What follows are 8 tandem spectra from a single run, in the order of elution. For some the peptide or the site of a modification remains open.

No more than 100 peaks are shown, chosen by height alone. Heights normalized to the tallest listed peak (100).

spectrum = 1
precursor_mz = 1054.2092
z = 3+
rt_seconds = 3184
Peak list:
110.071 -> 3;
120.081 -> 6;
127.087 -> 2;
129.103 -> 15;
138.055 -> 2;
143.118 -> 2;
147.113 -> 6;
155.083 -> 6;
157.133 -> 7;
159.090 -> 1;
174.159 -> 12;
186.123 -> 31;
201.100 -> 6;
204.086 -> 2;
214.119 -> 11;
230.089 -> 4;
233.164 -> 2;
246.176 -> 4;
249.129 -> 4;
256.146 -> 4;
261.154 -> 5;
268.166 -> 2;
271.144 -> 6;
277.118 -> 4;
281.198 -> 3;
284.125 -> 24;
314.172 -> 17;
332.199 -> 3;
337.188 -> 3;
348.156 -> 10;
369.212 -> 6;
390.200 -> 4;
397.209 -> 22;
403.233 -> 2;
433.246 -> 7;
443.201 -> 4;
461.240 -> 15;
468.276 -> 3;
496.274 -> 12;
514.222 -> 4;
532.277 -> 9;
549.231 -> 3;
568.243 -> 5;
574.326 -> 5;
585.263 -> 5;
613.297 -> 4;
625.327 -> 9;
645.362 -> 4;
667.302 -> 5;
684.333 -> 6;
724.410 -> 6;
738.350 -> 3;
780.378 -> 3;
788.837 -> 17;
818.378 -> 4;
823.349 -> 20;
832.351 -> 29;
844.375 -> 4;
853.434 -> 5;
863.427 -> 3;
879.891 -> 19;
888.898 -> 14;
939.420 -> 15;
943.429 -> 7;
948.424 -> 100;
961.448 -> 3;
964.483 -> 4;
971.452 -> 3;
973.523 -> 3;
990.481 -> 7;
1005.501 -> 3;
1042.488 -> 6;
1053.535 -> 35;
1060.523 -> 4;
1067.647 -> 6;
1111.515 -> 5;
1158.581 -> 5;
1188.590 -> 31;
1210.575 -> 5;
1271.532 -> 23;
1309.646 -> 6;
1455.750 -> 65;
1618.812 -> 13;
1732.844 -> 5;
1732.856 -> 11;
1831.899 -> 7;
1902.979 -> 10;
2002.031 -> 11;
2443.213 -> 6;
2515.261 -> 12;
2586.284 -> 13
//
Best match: IAEFLAANDNVVAVNYPGLPTHESYEVVK as its M+1 isotope
Estimated confidence: very high, 99%
Modifications: none
Neutral mass: 3159.606 Da (M+1 peak)
Residues the ladder does not order: I1-E3, A7-V11, V12-V14, P17-L19, P20-H22, E23-V28
Annotated peaks: 110.071 imm. H, 120.081 imm. F, 129.103 y1-H2O, 147.113 y1, 157.133 a2, 268.166 PGL internal, 314.172 b3, 332.199 FLA internal, 348.156 AEF internal, 369.212 GLPT internal, 390.200 EFL internal, 403.233 FLAA internal, 433.246 a4, 461.240 b4, 574.326 b5, 645.362 b6, 853.434 y7, 1042.488 b10-NH3, 1158.581 b11, 1188.590 y10, 1455.750 y13, 1618.812 y14, 1732.856 y15, 2002.031 y18, 2515.261 y23, 2586.284 y24

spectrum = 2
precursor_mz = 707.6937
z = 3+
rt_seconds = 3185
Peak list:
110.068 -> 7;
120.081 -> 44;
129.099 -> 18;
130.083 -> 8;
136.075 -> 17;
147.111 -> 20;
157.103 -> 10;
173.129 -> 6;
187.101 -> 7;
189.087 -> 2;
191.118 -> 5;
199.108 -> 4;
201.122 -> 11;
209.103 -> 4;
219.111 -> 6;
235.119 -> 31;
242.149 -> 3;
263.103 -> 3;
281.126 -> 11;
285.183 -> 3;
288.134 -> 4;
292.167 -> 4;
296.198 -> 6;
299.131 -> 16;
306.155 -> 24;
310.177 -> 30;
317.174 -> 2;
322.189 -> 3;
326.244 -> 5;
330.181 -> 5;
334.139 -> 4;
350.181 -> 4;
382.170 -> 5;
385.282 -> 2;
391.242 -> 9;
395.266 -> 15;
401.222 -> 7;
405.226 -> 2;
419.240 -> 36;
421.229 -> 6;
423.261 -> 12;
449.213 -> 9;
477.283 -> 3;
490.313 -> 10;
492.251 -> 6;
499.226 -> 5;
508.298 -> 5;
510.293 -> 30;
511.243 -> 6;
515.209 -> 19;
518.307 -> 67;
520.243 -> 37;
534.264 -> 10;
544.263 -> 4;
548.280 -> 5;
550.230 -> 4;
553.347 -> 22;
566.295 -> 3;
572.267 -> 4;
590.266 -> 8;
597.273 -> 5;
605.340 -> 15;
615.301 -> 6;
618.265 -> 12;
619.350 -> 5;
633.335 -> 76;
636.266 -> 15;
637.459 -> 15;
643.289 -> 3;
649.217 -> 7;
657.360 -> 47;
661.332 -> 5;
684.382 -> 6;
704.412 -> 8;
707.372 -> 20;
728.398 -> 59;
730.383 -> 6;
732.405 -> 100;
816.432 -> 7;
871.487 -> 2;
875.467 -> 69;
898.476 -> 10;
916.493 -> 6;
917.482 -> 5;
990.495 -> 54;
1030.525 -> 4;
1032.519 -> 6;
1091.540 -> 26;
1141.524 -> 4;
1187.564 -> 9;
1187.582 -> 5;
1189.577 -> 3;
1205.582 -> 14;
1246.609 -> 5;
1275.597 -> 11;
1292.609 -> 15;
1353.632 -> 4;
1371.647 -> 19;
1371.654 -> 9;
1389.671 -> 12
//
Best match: VDPHAIVPSNTDFAFSLYK
Estimated confidence: very high, 99%
Modifications: none
Neutral mass: 2120.059 Da
Residues the ladder does not order: V1-H4, A5-I6
Annotated peaks: 120.081 imm. F, 136.075 imm. Y, 147.111 y1, 173.129 SL-CO internal, 191.118 FA-CO internal, 201.122 SL internal, 209.103 HA internal, 219.111 FA internal, 235.119 PH internal, 263.103 DF internal, 292.167 y2-H2O, 306.155 PHA internal, 310.177 y2, 317.174 b6++, 322.189 HAI internal, 334.139 DFA internal, 419.240 PHAI internal, 423.261 y3, 449.213 b4, 510.293 y4, 515.209 PSNTD internal, 518.307 PHAIV internal, 566.295 b11++, 605.340 a6, 633.335 b6, 657.360 y5, 704.412 a7, 728.398 y6, 732.405 b7, 875.467 y7, 898.476 b9-H2O, 916.493 b9, 990.495 y8, 1030.525 b10, 1091.540 y9, 1187.582 y10-H2O, 1205.582 y10, 1246.609 b12, 1275.597 y11-NH3, 1292.609 y11, 1371.654 y12-H2O, 1389.671 y12

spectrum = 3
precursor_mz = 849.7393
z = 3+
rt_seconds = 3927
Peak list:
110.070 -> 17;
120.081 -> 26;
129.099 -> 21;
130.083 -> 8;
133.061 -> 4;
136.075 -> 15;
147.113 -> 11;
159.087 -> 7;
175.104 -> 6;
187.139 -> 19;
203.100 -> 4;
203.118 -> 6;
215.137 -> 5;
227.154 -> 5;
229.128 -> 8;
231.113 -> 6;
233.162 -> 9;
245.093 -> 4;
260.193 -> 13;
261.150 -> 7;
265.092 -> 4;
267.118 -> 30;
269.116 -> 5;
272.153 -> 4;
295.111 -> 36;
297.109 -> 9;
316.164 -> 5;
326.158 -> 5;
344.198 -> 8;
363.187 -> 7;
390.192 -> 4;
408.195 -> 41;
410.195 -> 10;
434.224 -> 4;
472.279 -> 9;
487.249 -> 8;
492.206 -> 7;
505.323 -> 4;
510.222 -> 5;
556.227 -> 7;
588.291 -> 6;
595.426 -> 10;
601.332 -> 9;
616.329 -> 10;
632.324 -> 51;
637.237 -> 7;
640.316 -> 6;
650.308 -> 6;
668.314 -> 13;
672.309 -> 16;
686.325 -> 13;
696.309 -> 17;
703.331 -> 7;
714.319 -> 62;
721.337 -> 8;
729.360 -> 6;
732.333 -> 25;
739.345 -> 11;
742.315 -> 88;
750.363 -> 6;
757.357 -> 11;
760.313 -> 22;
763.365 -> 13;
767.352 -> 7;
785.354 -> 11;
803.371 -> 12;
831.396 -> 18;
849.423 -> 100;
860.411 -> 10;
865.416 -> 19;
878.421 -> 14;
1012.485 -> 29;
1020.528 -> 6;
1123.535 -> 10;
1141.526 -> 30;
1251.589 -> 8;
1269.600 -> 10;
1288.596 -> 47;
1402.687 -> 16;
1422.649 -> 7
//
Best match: AQYEDIANRSRTEAESWYQTK as its M+1 isotope
Estimated confidence: low, 50%
Neutral mass: 2546.196 Da (M+1 peak)
Annotated peaks: 130.083 y1-NH3, 136.075 imm. Y, 147.113 y1, 363.187 y5++, 492.206 b4, 703.331 b12++, 803.371 b14++, 878.421 y14++, 1012.485 y8, 1141.526 y9

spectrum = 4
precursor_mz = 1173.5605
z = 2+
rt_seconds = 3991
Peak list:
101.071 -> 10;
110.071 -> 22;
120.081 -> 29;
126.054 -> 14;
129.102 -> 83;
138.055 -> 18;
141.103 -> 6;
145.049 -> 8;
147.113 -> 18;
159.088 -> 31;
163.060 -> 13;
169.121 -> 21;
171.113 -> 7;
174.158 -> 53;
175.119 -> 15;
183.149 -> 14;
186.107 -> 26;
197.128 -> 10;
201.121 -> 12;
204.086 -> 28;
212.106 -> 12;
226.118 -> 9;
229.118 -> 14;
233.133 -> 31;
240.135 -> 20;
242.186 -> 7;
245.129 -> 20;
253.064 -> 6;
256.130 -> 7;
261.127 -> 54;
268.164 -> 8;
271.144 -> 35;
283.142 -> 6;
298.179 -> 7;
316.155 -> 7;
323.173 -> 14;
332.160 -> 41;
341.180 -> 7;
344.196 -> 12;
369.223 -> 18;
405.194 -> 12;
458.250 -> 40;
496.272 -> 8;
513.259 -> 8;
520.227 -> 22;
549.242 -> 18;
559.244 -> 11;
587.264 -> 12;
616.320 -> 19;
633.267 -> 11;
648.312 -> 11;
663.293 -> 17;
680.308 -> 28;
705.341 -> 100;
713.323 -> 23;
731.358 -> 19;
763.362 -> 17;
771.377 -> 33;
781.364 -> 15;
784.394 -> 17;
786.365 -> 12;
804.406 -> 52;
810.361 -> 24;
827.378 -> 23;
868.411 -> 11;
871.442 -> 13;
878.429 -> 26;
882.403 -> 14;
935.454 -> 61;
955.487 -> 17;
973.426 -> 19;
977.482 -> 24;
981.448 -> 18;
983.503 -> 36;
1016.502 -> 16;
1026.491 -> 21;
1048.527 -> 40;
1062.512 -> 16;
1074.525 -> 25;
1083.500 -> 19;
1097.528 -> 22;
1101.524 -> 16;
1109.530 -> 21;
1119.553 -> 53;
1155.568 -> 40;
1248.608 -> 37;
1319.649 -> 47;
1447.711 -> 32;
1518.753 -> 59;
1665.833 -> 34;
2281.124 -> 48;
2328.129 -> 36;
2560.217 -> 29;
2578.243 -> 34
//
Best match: M[Oxidation]LASNFFAQAEALMVGKDEEK as its M+1 isotope
Estimated confidence: very high, 99%
Modifications: oxidation on M1
Neutral mass: 2345.106 Da (M+1 peak)
Residues the ladder does not order: M1-L2, S4-F6
Annotated peaks: 101.071 imm. Q, 120.081 imm. F, 129.102 y1-H2O, 147.113 y1, 197.128 b2-CH4SO, 233.133 a2, 261.127 b2, 268.164 b3-CH4SO, 332.160 b3, 405.194 y3, 520.227 y4, 648.312 y5, 663.293 b6-NH3, 680.308 b6, 705.341 y6, 804.406 y7, 810.361 b7-NH3, 827.378 b7, 935.454 y8, 1026.491 b9, 1048.527 y9, 1097.528 b10, 1119.553 y10, 1248.608 y11, 1319.649 y12, 1447.711 y13, 1518.753 y14, 1665.833 y15

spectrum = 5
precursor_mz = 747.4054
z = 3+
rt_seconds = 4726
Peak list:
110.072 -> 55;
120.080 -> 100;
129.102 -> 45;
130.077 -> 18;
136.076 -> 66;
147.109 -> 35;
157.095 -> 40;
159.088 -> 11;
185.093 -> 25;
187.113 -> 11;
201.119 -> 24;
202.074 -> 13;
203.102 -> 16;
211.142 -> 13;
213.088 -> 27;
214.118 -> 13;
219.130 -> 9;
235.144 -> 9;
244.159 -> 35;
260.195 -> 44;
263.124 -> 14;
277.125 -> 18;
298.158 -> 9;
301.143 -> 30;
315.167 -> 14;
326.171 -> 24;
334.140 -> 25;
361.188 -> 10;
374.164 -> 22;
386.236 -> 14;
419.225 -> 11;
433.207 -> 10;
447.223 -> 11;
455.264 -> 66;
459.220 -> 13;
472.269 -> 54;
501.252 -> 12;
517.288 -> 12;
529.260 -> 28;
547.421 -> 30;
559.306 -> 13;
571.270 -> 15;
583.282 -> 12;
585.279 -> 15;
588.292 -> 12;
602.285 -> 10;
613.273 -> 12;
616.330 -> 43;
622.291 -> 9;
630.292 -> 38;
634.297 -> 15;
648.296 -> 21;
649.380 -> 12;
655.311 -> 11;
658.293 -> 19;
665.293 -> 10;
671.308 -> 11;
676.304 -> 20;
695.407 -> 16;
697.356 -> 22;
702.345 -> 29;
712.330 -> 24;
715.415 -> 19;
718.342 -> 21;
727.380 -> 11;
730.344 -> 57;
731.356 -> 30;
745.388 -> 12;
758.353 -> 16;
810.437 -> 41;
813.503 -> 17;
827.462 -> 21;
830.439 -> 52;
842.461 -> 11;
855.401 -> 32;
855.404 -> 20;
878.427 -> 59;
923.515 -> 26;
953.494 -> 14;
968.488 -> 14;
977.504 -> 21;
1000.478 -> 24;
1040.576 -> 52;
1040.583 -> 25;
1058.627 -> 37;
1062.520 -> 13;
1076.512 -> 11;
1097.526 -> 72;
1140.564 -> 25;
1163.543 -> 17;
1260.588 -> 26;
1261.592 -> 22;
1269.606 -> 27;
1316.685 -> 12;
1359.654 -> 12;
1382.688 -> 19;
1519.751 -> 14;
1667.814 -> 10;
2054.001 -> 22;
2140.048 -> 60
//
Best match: DIKPENLLFEPIDFIPNPK as its M+1 isotope
Estimated confidence: high, 90%
Modifications: none
Neutral mass: 2239.194 Da (M+1 peak)
Residues the ladder does not order: D1-N6, F9-E10, F14-I15, P16-K19
Annotated peaks: 120.080 imm. F, 129.102 y1-H2O, 455.264 y4, 472.269 y8++, 697.356 b6, 715.415 y6, 810.437 b7, 830.439 y7, 923.515 b8, 1040.576 y9, 1316.685 y11

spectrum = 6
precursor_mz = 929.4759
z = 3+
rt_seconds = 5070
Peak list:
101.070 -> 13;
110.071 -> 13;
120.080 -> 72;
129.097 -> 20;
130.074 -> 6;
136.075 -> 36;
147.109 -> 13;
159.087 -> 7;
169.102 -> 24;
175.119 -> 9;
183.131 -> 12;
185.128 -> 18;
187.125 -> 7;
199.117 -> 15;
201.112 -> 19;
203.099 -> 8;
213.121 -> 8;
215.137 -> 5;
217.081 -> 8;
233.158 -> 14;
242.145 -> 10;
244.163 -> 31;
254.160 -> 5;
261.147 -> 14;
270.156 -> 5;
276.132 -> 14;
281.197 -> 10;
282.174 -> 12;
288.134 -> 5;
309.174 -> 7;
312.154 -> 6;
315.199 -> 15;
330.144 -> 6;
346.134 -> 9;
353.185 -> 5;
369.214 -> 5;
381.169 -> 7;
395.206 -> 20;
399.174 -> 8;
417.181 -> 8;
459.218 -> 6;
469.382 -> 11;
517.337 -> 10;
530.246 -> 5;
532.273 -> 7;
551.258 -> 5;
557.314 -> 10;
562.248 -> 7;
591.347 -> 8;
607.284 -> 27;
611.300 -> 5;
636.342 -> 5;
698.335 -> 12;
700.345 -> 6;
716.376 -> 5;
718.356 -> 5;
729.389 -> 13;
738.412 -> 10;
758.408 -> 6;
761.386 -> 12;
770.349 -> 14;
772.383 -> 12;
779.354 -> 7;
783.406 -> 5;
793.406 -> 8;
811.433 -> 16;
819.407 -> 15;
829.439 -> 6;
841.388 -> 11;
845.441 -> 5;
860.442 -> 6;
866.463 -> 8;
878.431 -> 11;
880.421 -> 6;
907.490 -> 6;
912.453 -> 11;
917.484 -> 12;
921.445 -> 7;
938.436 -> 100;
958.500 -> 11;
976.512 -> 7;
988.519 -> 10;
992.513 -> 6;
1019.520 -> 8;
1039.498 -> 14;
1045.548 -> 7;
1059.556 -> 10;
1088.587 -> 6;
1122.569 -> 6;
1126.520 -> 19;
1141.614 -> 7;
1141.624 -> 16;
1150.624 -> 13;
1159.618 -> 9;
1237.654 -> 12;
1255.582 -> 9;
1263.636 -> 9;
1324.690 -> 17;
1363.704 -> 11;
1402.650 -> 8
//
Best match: LSEEAPALFQFDISSGNLQFYLAPK as its M+1 isotope
Estimated confidence: very high, 98%
Modifications: none
Neutral mass: 2785.406 Da (M+1 peak)
Residues the ladder does not order: L1-A5, P6-A7, Q10-I13, G16-L18, Y21-L22, P24-K25
Annotated peaks: 101.070 imm. Q, 120.080 imm. F, 136.075 imm. Y, 244.163 y2, 312.154 b3-H2O, 315.199 y3, 346.134 SSGN internal, 530.246 b5, 591.347 y5, 698.335 b7, 738.412 y6, 793.406 b8-H2O, 811.433 b8, 866.463 y7, 958.500 b9, 1150.624 y10, 1237.654 y11, 1324.690 y12

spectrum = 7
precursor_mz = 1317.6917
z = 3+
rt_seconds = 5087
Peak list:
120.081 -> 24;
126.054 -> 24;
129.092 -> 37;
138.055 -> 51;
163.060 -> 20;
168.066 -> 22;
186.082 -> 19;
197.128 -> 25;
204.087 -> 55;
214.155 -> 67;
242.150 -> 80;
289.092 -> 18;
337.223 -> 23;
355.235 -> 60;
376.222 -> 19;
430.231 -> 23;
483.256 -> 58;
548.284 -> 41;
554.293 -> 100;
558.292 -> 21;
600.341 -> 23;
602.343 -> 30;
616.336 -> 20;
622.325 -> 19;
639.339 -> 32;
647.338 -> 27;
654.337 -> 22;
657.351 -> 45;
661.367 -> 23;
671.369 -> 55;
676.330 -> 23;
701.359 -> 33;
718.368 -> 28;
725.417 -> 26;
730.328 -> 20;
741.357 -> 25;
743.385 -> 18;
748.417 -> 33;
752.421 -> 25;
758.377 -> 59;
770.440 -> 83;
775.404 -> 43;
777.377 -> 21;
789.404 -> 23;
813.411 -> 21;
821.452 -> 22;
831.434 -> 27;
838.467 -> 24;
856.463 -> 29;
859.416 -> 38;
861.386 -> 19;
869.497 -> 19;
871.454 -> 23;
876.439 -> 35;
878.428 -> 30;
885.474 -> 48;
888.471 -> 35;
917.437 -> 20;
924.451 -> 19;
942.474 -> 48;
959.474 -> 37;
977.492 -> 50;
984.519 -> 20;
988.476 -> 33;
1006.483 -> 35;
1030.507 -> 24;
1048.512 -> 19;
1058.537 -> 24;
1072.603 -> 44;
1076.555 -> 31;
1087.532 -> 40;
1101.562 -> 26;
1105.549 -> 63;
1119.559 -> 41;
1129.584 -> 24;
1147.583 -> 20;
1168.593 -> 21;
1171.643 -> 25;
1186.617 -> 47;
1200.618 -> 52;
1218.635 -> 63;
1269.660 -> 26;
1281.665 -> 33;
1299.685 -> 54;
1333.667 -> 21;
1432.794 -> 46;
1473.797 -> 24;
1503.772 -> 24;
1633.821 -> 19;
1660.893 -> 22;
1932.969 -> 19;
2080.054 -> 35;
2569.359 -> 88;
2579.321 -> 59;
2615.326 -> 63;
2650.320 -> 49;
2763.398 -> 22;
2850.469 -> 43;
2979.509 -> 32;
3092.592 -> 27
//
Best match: QIIITDTALESIAGFEELDEVEVFNVNNNKGLATIK as its M+3 isotope
Estimated confidence: high, 90%
Modifications: none
Neutral mass: 3950.053 Da (M+3 peak)
Residues the ladder does not order: Q1-I2, I4-A8, G14-V21, E22-V23, F24-V26, N27-K36
Annotated peaks: 120.081 imm. F, 214.155 a2, 242.150 b2, 337.223 b3-H2O, 355.235 b3, 838.467 b8-H2O, 856.463 b8, 1072.603 y10, 1168.593 b11-NH3, 1281.665 y23-NH3++, 1432.794 y13, 1660.893 y15, 2579.321 y23, 2650.320 y24, 2763.398 y25, 2850.469 y26, 2979.509 y27, 3092.592 y28

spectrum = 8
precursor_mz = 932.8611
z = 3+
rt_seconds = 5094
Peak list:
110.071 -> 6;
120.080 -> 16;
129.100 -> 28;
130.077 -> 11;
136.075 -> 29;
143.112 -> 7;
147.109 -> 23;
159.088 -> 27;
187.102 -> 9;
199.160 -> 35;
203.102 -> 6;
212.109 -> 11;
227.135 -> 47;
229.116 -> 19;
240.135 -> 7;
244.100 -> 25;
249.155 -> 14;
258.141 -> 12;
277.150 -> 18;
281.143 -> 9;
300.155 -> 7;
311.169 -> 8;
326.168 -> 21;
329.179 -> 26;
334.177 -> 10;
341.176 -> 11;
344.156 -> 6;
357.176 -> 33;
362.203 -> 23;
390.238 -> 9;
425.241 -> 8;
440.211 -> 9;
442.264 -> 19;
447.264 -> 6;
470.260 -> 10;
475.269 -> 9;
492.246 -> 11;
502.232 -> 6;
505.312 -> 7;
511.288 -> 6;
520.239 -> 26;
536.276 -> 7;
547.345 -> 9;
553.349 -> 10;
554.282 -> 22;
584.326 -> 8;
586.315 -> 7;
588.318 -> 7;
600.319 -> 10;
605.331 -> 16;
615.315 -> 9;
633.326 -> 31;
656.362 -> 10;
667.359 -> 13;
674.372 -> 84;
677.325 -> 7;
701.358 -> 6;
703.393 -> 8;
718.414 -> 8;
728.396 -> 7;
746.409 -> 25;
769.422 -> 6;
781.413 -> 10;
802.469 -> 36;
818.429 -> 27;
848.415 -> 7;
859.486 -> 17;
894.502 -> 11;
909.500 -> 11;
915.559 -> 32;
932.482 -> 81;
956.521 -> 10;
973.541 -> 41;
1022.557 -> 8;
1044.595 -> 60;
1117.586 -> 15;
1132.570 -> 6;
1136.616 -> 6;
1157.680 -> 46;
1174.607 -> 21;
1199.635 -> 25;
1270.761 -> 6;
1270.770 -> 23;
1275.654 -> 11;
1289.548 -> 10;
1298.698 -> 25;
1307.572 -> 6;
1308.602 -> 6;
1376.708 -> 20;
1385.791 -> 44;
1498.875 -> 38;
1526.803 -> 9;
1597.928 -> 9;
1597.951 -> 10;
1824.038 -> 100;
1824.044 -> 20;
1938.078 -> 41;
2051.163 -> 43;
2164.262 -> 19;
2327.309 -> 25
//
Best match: IN[Deamidated]AGLYILNPEVIDLIELKPTSIEK
Estimated confidence: very high, 98%
Modifications: deamidation on N2
Neutral mass: 2795.561 Da
Residues the ladder does not order: I1-N2, P10-E11, P20-K25
Annotated peaks: 136.075 imm. Y, 229.116 b2, 258.141 y2-H2O, 300.155 b3, 329.179 y6-NH3++, 334.177 GLY internal, 357.176 b4, 390.238 LYI internal, 442.264 a5, 447.264 GLYI internal, 470.260 b5, 554.282 PEVID internal, 605.331 a6, 615.315 b6-H2O, 633.326 b6, 656.362 y6-H2O, 674.372 y6, 718.414 a7, 728.396 b7-H2O, 746.409 b7, 802.469 y7, 859.486 b8, 915.559 y8, 956.521 b9-NH3, 973.541 b9, 1044.595 y9, 1157.680 y10, 1199.635 b11, 1270.761 y11, 1298.698 b12, 1385.791 y12, 1498.875 y13, 1526.803 b14, 1597.951 y14, 1824.038 y16, 1938.078 y17, 2051.163 y18, 2164.262 y19, 2327.309 y20

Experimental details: Digestion was done with trypsin.